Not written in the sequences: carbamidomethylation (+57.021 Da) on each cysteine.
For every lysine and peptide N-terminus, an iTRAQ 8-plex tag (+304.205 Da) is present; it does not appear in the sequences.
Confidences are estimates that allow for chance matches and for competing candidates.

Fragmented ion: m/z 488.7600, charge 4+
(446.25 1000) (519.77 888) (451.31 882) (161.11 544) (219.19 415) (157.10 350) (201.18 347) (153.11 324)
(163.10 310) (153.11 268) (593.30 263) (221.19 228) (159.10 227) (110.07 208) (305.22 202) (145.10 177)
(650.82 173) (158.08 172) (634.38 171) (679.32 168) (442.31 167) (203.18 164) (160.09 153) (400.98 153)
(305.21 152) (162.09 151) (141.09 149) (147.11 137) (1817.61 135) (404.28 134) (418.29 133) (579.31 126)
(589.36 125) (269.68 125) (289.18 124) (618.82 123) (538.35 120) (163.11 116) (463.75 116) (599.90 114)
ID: RAPFDM(ox)FDGGSK, 98%
Modified residues: oxidation on M6 | Precursor error: +1.3 ppm | Matched intensity: 41% | Bonds covered: 7 of 11 | Precursor neutral mass: 1951.011 Da
Labelled peaks: 451.31 (y(1)), 538.35 (y(2)), 269.68 (y(2)^2), 446.25 (b(5)^2), 519.77 (b(6)^2), 593.30 (b(7)^2), 650.82 (b(8)^2), 679.32 (b(9)^2), 289.18 (y(3)-H2O^2), 634.38 (y(4)-H2O), 305.22 (tag ion)

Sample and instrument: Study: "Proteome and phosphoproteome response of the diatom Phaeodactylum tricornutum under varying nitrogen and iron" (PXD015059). Origin (species): Phaeodactylum tricornutum. Sample conditions: material: cells; fraction: fraction 1. Spectra from LTQ Orbitrap Velos.